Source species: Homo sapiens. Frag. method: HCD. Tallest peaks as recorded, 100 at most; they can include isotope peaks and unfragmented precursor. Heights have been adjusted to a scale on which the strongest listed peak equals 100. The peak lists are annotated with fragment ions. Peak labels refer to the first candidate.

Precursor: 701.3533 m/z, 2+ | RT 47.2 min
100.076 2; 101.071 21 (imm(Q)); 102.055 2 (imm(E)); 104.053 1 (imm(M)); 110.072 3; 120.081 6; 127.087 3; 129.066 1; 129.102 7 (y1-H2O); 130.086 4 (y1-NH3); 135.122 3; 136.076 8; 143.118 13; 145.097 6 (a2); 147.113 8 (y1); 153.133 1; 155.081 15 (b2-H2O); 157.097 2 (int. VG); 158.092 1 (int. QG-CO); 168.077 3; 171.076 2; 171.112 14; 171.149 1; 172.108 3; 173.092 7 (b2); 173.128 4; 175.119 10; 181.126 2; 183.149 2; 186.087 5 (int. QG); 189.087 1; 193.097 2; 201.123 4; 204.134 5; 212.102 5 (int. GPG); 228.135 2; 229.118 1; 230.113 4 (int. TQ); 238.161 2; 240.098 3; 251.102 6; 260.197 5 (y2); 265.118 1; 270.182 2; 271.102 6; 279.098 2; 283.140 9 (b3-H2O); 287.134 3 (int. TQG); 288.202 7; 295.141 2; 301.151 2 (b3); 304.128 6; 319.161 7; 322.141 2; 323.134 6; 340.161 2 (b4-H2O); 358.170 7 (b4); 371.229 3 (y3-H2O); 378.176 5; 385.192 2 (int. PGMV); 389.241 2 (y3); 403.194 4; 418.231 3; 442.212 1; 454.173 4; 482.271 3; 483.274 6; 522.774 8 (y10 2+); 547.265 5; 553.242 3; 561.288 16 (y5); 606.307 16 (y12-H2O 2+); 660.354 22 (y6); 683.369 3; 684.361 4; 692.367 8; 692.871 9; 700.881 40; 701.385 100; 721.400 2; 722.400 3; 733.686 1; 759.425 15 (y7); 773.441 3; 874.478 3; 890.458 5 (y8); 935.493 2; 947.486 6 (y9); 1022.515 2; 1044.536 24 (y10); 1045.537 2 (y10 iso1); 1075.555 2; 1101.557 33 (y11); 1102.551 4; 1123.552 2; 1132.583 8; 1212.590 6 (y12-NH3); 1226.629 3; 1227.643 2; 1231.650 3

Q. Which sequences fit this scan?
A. ATQGPGMVVGDELK (very strong)

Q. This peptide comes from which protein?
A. Protein transport protein Sec23A (SEC23A, Q15436), residues 294 to 307.

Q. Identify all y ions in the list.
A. y1, y2, y3, y5, y6, y7, y8, y9, y10 and y11.

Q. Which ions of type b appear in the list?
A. b2, b3 and b4.

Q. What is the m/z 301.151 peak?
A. m/z 301.151 is labelled b3, which refers to the first 3 residues (ATQ), charge 1+.